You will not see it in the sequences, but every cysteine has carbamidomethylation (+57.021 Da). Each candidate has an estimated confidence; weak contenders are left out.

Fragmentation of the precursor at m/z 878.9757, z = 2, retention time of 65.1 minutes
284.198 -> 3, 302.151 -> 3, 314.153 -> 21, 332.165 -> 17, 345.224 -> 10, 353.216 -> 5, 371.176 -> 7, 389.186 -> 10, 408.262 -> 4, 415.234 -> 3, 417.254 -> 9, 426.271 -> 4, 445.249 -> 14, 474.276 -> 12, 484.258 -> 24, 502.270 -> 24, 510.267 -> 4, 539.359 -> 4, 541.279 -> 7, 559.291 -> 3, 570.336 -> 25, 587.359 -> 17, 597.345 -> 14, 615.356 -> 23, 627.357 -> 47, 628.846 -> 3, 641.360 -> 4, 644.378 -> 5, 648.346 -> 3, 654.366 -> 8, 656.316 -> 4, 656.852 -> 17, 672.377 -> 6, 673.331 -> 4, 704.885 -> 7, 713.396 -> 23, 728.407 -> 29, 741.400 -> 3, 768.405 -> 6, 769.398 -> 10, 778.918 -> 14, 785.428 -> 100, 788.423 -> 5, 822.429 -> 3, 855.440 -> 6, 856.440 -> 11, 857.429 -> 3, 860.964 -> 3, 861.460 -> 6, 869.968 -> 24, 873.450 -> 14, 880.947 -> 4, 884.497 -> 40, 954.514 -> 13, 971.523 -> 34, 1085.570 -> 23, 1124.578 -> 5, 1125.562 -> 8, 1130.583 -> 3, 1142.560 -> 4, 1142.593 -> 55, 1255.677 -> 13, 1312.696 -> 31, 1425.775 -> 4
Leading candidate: LSMLGLGNSVGTGPQGIR [99%]
Molecular formula: C74H129N23O24S | Theoretical neutral mass: 1755.9302 Da | Share of listed intensity explained: 89% | From protein: Carboxypeptidase Q (EDS130_LOCUS1901, A0A813NVR9)
Peak identities: internal-LGL 284.198, internal-MLG 302.151, b3-H2O 314.153, b3 332.165, y3 345.224, internal-SMLG 389.186, a4 417.254, b4 445.249, a5 474.276, b5-H2O 484.258, b5 502.270, y5 570.336, a6 587.359, b6-H2O 597.345, b6 615.356, y6 627.357, a7 644.378, y14-NH3^2 648.346, b7-H2O 654.366, y14^2 656.852, b7 672.377, y15-NH3^2 704.885, y15^2 713.396, y7 728.407, b8-H2O 768.405, b8-NH3 769.398, y16^2 778.918, y8 785.428, y17^2 822.429, b9-H2O 855.440, precursor-H2O^2 869.968, b9 873.450, y9 884.497, b10-H2O 954.514, y10 971.523, y11 1085.570, y12-H2O 1124.578, y12-NH3 1125.562, b12 1130.583, y12 1142.593, y13 1255.677, y14 1312.696, y15 1425.775

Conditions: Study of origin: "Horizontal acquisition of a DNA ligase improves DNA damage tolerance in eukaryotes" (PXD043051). The sample material stems from Adineta vaga. Conditions of this sample: material: whole animal soluble protein extract. Protease used: trypsin. Run on timsTOF Pro.